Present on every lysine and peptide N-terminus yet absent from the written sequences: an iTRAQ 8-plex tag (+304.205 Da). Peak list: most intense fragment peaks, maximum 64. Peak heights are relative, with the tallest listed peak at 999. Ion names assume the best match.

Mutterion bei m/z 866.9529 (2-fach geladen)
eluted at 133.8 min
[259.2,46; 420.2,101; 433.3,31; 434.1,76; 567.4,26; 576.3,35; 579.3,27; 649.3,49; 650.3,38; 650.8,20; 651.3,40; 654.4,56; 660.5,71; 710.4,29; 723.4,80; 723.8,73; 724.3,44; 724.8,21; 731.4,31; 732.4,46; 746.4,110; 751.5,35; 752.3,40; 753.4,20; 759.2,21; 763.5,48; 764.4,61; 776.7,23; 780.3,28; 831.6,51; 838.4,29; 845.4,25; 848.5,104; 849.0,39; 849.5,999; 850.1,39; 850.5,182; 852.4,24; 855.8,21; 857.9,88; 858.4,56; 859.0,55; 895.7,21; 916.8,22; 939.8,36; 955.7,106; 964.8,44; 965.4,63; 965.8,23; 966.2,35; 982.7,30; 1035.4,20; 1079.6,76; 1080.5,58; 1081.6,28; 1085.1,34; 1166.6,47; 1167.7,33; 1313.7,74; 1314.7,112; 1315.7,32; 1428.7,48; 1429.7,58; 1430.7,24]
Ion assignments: 982.7 -> y9, 1079.6 -> y10 +P, 1166.6 -> y11 +S, 1313.7 -> y12 +F, 420.2 -> b1 +D, 567.4 -> b2 +F, 654.4 -> b3 +S, 751.5 -> b4 +P, 433.3 -> y3-17, 723.4 -> a4, 857.9 -> precursor-18^2+, 1080.5 -> y10 isotope, 1167.7 -> y11 isotope
Peptide: DFSPSGIFGAFQR
Est. probability: 90%
PTMs: only the fixed ones | Precursor error: +1.5 ppm | Matched intensity: 18% | Cleavages seen: 4 of 12 | Source protein: ATP synthase F(0) complex subunit f, mitochondrial (ATP5MF, P56134) | Position in protein: 34-46 | Order taken from the database: S5-R13

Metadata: The sample material stems from Homo sapiens. The peptides result from digestion with trypsin. Precursors were fragmented using CID; instrument: Orbitrap Fusion ETD. Fragment masses are of low resolution, good to about 0.5 m/z.